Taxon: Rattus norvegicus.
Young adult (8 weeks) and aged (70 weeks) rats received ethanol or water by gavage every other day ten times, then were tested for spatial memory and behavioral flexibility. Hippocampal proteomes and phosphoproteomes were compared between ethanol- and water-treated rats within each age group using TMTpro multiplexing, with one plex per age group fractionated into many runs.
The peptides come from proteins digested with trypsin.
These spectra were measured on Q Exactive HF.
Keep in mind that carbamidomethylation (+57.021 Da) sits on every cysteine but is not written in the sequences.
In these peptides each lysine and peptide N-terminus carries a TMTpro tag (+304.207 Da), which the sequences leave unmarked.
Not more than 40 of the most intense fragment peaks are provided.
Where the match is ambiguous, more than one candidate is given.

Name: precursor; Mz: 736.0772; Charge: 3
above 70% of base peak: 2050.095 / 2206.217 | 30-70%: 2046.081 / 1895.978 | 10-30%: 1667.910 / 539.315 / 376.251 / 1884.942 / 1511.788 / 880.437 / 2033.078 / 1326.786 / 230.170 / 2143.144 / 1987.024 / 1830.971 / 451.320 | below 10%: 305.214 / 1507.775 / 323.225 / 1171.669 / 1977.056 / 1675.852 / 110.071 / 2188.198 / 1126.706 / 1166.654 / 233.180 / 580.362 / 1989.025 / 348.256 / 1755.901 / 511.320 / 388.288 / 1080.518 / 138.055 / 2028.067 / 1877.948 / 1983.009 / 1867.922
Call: AYPEDAENKEK, 0.99
Modifications: only the fixed ones
Monoisotopic mass: 2205.2099 Da
Cleavages seen: 6 of 10
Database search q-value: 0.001
Species: Rattus norvegicus
Neutral mass: 2205.210 Da
Specificity: one end was not made by the enzyme
What each peak is: 2206.217 precursor; 1667.910 y_9; 539.315 b_2; 376.251 b_1; 880.437 b_5; 1326.786 y_6; 1830.971 y_10; 451.320 y_1; 305.214 cleaved tag; 1126.706 y_4; 580.362 y_2; 348.256 a_1; 1755.901 b_10; 511.320 a_2; 1080.518 b_7